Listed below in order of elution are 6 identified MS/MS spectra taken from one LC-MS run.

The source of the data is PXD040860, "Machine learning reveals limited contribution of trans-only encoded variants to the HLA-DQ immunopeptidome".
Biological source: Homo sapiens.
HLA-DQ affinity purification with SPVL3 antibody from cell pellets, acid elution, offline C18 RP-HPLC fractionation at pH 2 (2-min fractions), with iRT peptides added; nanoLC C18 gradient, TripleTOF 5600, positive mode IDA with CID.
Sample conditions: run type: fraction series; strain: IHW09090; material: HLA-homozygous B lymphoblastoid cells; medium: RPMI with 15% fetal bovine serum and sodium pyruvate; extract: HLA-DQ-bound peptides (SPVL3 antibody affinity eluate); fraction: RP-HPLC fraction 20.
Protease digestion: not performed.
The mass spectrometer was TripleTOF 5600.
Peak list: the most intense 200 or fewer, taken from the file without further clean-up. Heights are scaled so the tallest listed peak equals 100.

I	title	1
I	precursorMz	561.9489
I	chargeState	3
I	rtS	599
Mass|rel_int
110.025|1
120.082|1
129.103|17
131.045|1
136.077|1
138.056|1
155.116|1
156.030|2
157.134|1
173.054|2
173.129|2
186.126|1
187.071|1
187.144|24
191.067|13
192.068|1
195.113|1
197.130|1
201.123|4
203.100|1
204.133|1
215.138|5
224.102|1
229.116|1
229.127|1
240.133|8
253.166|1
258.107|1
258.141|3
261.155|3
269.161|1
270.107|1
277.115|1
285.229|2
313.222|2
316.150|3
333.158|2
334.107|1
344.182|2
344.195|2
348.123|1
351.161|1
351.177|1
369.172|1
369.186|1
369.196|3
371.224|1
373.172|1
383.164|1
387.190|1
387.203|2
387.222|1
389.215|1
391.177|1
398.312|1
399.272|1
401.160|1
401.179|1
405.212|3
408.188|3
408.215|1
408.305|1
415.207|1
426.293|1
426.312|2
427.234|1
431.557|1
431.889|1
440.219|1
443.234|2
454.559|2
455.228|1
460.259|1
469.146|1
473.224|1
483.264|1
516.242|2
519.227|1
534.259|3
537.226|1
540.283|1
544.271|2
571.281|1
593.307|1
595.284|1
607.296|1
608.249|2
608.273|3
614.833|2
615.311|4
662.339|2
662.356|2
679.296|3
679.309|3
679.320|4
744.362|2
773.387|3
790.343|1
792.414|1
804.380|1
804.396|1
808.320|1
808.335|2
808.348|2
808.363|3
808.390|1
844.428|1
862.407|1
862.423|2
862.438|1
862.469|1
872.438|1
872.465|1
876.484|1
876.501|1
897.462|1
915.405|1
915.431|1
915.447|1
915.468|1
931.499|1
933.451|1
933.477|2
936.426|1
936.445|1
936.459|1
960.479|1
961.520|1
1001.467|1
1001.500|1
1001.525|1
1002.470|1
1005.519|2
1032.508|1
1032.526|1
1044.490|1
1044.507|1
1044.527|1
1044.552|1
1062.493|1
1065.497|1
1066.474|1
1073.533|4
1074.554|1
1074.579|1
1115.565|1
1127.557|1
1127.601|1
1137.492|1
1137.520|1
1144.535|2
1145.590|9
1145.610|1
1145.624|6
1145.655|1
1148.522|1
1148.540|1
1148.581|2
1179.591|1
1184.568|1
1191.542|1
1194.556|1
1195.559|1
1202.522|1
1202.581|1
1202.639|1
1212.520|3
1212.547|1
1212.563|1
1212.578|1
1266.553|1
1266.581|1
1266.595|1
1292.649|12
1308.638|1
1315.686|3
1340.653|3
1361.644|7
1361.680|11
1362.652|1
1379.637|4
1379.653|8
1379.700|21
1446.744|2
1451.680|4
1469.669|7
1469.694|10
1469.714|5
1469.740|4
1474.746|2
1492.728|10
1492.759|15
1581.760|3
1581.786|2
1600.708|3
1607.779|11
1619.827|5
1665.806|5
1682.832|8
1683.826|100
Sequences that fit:
1) TIEKFEKEAAEM[+15.9949]GKG | 0.90
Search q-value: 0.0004
Interpreted peaks: 204.13 (y2) | 261.16 (y3) | 408.19 (y4) | 537.23 (y5) | 608.27 (y6) | 679.31 (y7) | 808.35 (y8) | 936.45 (y9) | 1065.50 (y10) | 1212.55 (y11) | 1340.65 (y12) | 1469.69 (y13) | 215.14 (b2) | 344.18 (b3) | 876.48 (b7) | 1005.52 (b8) | 344.20 (y4-CH4SO) | 519.23 (y5-H2O) | 544.27 (y6-CH4SO) | 615.31 (y7-CH4SO) | 790.34 (y8-H2O) | 1194.56 (y11-H2O) | 1451.68 (y13-H2O) | 197.13 (b2-H2O) | 187.14 (a2) | 1683.83 (parent) | 120.08 (Imm-F) | 1195.56 (y11-H2O 13C)

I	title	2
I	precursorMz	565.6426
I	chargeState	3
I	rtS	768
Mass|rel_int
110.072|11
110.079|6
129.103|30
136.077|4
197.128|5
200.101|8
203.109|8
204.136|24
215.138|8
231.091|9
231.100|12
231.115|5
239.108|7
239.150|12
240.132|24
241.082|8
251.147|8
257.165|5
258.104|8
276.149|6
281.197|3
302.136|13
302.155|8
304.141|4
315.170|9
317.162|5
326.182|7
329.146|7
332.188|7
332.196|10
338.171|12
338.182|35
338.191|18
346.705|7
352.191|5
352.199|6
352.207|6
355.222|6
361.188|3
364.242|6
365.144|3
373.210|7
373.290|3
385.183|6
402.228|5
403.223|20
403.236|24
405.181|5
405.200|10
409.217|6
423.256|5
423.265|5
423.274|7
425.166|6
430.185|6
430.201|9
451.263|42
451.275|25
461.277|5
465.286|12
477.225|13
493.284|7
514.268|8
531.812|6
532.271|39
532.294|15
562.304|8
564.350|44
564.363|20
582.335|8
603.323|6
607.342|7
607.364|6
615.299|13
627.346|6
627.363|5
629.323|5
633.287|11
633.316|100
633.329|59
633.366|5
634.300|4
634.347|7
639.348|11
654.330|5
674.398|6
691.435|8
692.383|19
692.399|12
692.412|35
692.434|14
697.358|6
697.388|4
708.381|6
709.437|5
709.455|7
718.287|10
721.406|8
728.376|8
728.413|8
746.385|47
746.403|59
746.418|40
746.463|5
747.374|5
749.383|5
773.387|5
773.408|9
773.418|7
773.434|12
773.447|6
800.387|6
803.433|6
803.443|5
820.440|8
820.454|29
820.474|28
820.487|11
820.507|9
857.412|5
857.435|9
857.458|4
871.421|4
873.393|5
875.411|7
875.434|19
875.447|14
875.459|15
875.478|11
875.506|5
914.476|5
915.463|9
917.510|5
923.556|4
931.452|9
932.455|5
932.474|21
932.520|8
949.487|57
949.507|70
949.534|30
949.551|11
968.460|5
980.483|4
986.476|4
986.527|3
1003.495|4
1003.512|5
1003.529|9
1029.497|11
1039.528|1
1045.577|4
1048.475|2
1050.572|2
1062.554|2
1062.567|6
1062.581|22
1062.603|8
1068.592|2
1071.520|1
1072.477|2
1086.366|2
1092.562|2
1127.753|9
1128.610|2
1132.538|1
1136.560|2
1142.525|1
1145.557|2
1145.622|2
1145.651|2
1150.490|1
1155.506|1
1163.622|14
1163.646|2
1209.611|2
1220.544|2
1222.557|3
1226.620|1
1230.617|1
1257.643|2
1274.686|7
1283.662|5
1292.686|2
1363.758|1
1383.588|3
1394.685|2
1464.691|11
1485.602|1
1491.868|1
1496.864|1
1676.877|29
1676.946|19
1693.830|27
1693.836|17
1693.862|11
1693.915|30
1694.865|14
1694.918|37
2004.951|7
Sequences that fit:
1) VTHLLQQELTEAQKG | 0.99
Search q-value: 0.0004; Source protein: Bone marrow stromal antigen 2 (BST2, Q10589)
Interpreted peaks: 204.14 (y2) | 332.20 (y3) | 403.24 (y4) | 532.27 (y5) | 633.32 (y6) | 317.16 (y6²⁺) | 746.40 (y7) | 875.45 (y8) | 1003.51 (y9) | 338.18 (b3) | 451.26 (b4) | 692.41 (b6) | 346.71 (b6²⁺) | 820.47 (b7) | 949.51 (b8) | 1062.60 (b9) | 1163.62 (b10) | 582.34 (b10²⁺) | 1292.69 (b11) | 746.39 (b13²⁺) | 315.17 (y3-NH3) | 514.27 (y5-H2O) | 615.30 (y6-H2O) | 857.44 (y8-H2O) | 986.48 (y9-NH3) | 1226.62 (y11-H2O) | 674.40 (b6-H2O) | 338.19 (b6-NH3²⁺) | 803.44 (b7-NH3) | 402.23 (b7-NH3²⁺) | 932.47 (b8-NH3) | 1045.58 (b9-NH3) | 1145.62 (b10-H2O) | 1274.69 (b11-H2O) | 423.27 (a4) | 302.14 (internal TEA) | 329.15 (internal EAQ) | 352.20 (internal THL) | 110.07 (Imm-H)

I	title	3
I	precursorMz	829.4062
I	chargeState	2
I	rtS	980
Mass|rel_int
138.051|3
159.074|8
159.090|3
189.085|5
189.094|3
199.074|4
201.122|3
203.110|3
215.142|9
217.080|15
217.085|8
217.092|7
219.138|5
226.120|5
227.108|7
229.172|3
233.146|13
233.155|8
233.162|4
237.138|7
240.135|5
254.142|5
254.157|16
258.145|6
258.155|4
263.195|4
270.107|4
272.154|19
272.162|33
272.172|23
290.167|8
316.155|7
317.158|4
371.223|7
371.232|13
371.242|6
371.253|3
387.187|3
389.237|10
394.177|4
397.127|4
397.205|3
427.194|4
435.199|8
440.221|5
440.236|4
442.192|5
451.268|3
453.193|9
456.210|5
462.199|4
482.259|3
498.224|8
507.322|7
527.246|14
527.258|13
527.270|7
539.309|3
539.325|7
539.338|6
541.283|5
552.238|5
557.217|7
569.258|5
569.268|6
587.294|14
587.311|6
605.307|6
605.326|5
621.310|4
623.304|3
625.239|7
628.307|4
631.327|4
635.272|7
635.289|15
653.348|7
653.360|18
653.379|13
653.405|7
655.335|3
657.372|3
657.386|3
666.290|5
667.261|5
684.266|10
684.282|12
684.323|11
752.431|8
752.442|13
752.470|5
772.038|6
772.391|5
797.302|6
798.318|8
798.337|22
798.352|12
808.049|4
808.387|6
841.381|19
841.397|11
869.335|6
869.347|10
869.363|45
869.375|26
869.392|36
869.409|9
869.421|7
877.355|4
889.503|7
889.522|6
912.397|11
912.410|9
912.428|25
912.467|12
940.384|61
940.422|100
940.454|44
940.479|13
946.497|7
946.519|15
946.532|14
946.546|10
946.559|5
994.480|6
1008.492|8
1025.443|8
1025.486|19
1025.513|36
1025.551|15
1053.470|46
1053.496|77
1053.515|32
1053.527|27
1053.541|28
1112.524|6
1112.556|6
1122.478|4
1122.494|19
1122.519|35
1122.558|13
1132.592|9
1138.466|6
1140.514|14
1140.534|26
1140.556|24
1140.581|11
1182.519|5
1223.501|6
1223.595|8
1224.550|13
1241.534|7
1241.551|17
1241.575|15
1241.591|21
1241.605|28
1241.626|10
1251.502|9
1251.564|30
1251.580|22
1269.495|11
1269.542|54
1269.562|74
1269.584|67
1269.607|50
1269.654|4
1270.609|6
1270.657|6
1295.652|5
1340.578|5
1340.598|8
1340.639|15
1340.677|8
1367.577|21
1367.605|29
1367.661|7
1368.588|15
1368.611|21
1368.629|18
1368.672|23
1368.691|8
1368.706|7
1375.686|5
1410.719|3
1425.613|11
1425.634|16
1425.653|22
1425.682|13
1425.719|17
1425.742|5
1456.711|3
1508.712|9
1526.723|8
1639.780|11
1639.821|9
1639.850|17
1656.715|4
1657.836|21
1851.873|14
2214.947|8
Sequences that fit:
1) RPGEEDNAAISEVGTI | 0.99
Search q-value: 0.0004; Source protein: Bone morphogenetic protein receptor type-2 (BMPR2, Q13873)
Interpreted peaks: 233.15 (y2) | 290.17 (y3) | 389.24 (y4) | 605.31 (y6) | 254.16 (b2) | 440.22 (b4) | 569.27 (b5) | 684.28 (b6) | 798.34 (b7) | 869.38 (b8) | 435.20 (b8²⁺) | 940.42 (b9) | 1053.50 (b10) | 527.25 (b10²⁺) | 1140.53 (b11) | 1269.56 (b12) | 635.29 (b12²⁺) | 1368.63 (b13) | 1425.65 (b14) | 1526.72 (b15) | 215.14 (y2-H2O) | 272.16 (y3-H2O) | 371.23 (y4-H2O) | 587.29 (y6-H2O) | 237.14 (b2-NH3) | 552.24 (b5-NH3) | 666.29 (b6-H2O) | 667.26 (b6-NH3) | 462.20 (b9-NH3²⁺) | 1122.52 (b11-H2O) | 1251.56 (b12-H2O) | 1508.71 (b15-H2O) | 841.38 (a8) | 912.41 (a9) | 1112.52 (a11) | 1241.58 (a12) | 1340.64 (a13) | 240.14 (internal VGT-H2O) | 258.15 (internal VGT) | 387.19 (internal EVGT)

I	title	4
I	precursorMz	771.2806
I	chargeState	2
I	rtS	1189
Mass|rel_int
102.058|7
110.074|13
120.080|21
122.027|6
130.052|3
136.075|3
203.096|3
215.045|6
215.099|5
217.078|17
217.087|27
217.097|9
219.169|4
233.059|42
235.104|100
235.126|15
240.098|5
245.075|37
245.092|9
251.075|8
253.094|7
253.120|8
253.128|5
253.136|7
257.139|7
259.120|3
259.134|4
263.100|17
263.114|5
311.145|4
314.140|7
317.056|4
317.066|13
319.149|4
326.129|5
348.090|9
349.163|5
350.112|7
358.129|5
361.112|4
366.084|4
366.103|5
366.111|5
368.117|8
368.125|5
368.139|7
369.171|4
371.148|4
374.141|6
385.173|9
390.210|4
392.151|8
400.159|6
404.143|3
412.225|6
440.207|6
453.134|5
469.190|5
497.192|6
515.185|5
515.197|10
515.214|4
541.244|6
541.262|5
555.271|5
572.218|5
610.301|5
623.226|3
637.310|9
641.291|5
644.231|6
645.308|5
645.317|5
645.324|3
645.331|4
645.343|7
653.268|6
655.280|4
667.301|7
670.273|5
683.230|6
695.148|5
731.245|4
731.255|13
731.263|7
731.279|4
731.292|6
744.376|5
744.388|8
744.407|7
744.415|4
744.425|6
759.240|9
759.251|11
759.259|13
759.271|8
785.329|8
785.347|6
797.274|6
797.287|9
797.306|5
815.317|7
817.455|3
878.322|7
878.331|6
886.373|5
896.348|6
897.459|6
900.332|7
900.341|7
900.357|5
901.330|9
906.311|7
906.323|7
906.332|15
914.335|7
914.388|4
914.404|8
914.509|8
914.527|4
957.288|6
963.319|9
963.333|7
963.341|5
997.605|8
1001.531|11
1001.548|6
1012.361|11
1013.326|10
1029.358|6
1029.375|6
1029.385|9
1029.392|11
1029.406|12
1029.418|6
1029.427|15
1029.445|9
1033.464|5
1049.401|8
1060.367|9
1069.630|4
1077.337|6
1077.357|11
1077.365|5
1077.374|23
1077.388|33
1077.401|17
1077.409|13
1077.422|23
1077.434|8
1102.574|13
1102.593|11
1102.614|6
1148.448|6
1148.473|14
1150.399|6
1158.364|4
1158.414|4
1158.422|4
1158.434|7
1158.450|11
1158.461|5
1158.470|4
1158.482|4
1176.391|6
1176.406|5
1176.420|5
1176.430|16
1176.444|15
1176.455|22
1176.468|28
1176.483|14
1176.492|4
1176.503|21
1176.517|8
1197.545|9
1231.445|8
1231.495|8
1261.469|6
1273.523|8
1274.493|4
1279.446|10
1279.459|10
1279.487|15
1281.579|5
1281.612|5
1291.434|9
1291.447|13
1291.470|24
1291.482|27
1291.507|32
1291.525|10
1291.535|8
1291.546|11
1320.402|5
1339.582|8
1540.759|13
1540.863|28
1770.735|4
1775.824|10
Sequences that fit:
1) DFEDDHFGNVDEC | 0.99
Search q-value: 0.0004; Source protein: Lysosome-associated membrane glycoprotein 3 (LAMP3, Q9UQV4)
Interpreted peaks: 122.03 (y1) | 1150.40 (y10) | 1279.46 (y11) | 263.10 (b2) | 392.15 (b3) | 759.26 (b6) | 906.32 (b7) | 963.33 (b8) | 1077.39 (b9) | 1176.46 (b10) | 1291.48 (b11) | 233.06 (y2-H2O) | 348.09 (y3-H2O) | 245.09 (b2-H2O) | 1060.37 (b9-NH3) | 1158.45 (b10-H2O) | 235.10 (a2) | 731.26 (a6) | 878.33 (a7) | 368.12 (internal DDH) | 400.16 (internal DHF) | 515.19 (internal DDHF) | 110.07 (Imm-H) | 120.08 (Imm-F)

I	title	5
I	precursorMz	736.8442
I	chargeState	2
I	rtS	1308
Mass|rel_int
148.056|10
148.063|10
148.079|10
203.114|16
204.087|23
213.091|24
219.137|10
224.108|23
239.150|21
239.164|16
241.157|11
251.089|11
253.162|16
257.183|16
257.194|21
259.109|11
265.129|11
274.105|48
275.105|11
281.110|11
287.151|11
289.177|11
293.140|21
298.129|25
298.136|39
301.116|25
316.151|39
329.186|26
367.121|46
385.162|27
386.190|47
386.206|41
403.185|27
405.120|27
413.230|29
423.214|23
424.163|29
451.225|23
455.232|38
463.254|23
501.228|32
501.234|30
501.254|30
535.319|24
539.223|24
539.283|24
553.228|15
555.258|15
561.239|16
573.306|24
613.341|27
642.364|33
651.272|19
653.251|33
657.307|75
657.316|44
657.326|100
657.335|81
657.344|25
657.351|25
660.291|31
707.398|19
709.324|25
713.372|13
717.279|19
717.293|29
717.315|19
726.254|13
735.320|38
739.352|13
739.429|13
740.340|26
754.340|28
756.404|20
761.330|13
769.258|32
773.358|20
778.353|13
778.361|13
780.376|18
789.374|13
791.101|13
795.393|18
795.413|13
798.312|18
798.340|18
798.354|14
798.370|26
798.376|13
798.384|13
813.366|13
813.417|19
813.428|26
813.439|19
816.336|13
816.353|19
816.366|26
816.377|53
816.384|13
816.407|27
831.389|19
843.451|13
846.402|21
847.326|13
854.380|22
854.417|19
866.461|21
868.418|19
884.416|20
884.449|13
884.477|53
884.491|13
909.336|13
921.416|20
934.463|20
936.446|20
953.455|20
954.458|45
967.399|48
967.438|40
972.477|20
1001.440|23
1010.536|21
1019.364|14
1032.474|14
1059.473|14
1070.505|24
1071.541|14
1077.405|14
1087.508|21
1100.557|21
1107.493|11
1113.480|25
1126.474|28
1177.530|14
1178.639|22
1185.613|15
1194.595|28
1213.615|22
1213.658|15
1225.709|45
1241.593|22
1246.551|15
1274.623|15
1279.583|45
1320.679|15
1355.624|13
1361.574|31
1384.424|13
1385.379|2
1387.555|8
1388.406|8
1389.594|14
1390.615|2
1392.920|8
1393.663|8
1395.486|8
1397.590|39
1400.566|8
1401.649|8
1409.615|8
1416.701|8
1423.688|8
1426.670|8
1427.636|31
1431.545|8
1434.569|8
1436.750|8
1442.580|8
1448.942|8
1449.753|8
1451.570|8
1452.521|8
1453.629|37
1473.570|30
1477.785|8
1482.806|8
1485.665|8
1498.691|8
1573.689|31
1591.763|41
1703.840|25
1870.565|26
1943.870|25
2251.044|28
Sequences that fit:
1) DSLSDAAGVGVDGPNV | 0.99
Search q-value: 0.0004; Source protein: Solute carrier family 12 member 2 (SLC12A2, P55011)
Interpreted peaks: 329.19 (y3) | 386.21 (y4) | 501.23 (y5) | 657.32 (y7) | 756.40 (y8) | 813.42 (y9) | 884.45 (y10) | 1070.51 (y12) | 316.15 (b3) | 403.19 (b4) | 660.29 (b7) | 717.32 (b8) | 816.38 (b9) | 972.48 (b11) | 1087.51 (b12) | 1241.59 (b14) | 1355.62 (b15) | 795.41 (y9-H2O) | 298.14 (b3-H2O) | 798.37 (b9-H2O) | 954.46 (b11-H2O)

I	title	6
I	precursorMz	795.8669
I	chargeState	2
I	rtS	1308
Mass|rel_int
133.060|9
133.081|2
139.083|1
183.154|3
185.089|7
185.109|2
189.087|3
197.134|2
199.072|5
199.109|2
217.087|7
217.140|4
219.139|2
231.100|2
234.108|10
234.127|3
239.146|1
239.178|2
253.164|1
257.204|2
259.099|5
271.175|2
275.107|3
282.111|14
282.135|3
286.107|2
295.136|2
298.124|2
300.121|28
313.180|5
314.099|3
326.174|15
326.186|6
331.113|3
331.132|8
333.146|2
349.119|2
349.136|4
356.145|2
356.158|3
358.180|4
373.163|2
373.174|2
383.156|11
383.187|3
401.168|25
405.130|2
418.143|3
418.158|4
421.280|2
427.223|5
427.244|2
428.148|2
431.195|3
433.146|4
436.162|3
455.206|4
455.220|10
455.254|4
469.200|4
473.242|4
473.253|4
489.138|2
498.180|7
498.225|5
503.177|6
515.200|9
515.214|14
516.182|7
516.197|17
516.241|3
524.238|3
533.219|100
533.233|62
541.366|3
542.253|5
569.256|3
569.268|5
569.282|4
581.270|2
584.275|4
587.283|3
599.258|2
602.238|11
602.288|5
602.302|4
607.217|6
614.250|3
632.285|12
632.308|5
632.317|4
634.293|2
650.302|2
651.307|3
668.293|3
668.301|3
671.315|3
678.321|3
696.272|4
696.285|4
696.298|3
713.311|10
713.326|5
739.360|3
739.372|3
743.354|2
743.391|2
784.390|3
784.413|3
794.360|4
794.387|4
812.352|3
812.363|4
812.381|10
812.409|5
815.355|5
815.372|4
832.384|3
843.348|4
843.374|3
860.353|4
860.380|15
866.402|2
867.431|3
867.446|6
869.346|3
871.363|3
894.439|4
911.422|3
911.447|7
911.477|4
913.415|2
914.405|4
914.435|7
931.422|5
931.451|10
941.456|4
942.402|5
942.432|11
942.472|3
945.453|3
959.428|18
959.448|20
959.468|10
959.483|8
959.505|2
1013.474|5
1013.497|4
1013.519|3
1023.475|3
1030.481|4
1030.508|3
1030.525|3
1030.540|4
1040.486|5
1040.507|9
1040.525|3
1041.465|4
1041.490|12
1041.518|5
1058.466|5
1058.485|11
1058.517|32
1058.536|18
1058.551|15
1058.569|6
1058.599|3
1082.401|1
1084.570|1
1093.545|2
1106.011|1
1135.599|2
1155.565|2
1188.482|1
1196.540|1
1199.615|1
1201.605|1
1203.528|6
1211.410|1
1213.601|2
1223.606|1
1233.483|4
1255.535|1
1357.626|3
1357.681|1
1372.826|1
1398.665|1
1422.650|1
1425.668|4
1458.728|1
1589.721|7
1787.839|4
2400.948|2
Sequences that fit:
1) FPLDESGNVVPSDTN | 0.99
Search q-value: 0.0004; Source protein: Aldo-keto reductase family 1 member B1 (AKR1B1, P15121)
Interpreted peaks: 133.06 (y1) | 234.11 (y2) | 349.14 (y3) | 436.16 (y4) | 533.22 (y5) | 632.29 (y6) | 473.24 (b4) | 602.29 (b5) | 860.38 (b8) | 959.45 (b9) | 1058.52 (b10) | 1155.57 (b11) | 1357.63 (b13) | 418.16 (y4-H2O) | 515.21 (y5-H2O) | 516.20 (y5-NH3) | 1425.67 (y14-H2O) | 455.22 (b4-H2O) | 584.28 (b5-H2O) | 671.32 (b6-H2O) | 843.35 (b8-NH3) | 941.46 (b9-H2O) | 942.43 (b9-NH3) | 1040.51 (b10-H2O) | 1041.49 (b10-NH3) | 832.38 (a8) | 931.45 (a9) | 1030.53 (a10) | 282.11 (internal PSD-H2O) | 300.12 (internal PSD) | 326.17 (internal PLD) | 401.17 (internal PSDT)